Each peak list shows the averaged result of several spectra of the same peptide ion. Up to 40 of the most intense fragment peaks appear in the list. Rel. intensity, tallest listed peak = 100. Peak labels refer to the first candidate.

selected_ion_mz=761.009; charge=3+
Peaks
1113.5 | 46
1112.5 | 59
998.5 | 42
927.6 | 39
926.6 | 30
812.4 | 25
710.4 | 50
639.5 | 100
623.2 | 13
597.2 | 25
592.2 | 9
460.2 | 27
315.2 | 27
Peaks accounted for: y_5 at 639.5 | y_6 +A at 710.4 | y_8 +DT at 926.6 | y_10 +DA at 1112.5 | b_3 +ENA at 315.2 | b_4-H2O at 460.2 | y_10 iso1 at 1113.5
Putative IDs:
* ENAYLM[Oxidation]GQM[Oxidation]VDADTAYITSR (prob. 90%)
Share of listed intensity explained: 69%
Bond coverage: 5 of 19
Protein match: Cystathionine beta-lyase MetC (metC, P06721)
Residues the ladder does not order: E1-A3, Y4-V10, D11-A12, D13-T14, Y16-R20

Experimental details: Organism(s): Escherichia coli. Fragmentation: HCD. MS2 resolution: low (0.5 m/z tolerance).